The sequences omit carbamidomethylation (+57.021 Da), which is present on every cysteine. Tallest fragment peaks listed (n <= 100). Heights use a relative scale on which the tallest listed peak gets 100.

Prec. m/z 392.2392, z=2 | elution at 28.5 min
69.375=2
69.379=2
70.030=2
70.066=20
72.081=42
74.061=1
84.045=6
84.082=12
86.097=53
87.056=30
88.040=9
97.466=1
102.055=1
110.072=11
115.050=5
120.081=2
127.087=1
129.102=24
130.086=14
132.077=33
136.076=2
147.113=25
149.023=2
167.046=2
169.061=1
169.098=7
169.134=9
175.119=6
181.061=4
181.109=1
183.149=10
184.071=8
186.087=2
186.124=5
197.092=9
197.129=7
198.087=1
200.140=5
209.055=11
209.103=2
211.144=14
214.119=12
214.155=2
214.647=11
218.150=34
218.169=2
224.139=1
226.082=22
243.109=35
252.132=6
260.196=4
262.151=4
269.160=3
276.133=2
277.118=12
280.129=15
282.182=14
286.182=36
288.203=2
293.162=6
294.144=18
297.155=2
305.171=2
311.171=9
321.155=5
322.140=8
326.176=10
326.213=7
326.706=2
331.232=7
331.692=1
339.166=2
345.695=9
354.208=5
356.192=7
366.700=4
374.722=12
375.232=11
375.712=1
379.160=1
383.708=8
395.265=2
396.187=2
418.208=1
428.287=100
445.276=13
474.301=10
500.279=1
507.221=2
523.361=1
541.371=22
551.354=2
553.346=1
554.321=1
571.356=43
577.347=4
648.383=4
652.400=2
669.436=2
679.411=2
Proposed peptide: NQIPIAK
Reliability: 99%
Mods: none
Share of listed intensity explained: 46%
Cleavages seen: 5 of 6
Identified fragments: 147.113 is y1 +K, 218.150 is y2 +A, 331.232 is y3 +I, 428.287 is y4 +P, 214.647 is y4(2+), 541.371 is y5 +I, 243.109 is b2 +NQ, 356.192 is b3 +I, 129.102 is y1-18, 130.086 is y1-17, 200.140 is y2-18, 652.400 is y6-17, 326.706 is y6-17(2+), 226.082 is b2-17, 339.166 is b3-17, 87.056 is a1, 282.182 is int PIA, 395.265 is int IPIA, 70.066 is immonium P, 84.045 is immonium Q-17, 84.082 is immonium K-17, 86.097 is immonium L/I
Looks chimeric with: VNPVLSR/2 at m/z 392.74, with 175.119 is y1, 214.119 is b2, 262.151 is y2, 311.171 is b3, 375.232 is y3, 474.301 is y4, 571.356 is y5

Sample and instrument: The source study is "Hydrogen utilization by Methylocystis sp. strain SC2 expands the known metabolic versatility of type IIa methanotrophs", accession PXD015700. The sample originates from Methylocystis hydrogenophila. Sample conditions: strain: SC2; material: cells. enzyme=trypsin. Data acquired on Q Exactive.